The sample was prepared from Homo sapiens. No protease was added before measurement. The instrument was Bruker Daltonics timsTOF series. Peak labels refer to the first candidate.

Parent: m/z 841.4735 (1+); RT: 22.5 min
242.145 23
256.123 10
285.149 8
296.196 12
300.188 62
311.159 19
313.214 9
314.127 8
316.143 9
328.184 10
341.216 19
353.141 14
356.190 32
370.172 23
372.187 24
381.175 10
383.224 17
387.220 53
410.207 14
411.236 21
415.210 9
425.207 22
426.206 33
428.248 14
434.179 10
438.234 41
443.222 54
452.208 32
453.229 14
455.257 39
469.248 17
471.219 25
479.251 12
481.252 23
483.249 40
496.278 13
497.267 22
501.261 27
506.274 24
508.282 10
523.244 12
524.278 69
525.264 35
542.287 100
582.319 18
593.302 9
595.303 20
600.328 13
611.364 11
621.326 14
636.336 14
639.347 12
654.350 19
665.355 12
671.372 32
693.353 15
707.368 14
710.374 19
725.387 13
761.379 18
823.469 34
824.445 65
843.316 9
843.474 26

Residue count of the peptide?
9 amino acid residues.

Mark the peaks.
242.145 → b_3
256.123 → int(SPA)
285.149 → int(AVN)
300.188 → y_3
341.216 → b_4
356.190 → int(AAVN)
370.172 → int(NSPA)
372.187 → int(AVNS)
387.220 → y_4
438.234 → b_5-NH3
455.257 → b_5
483.249 → y_5-H2O
501.261 → y_5
524.278 → b_6-H2O
525.264 → b_6-NH3
542.287 → b_6
582.319 → y_6-H2O
600.328 → y_6
621.326 → b_7-H2O
671.372 → y_7
693.353 → b_8-NH3
710.374 → b_8
824.445 → prec-NH3

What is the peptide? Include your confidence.
VAAVNSPAL 98%

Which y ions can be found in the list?
y3, y4, y5, y6 and y7.

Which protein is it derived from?
Solute carrier family 2, facilitated glucose transporter member 5 (SLC2A5, P22732), residues 36 to 44.

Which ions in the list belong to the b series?
b3, b4, b5, b6 and b8.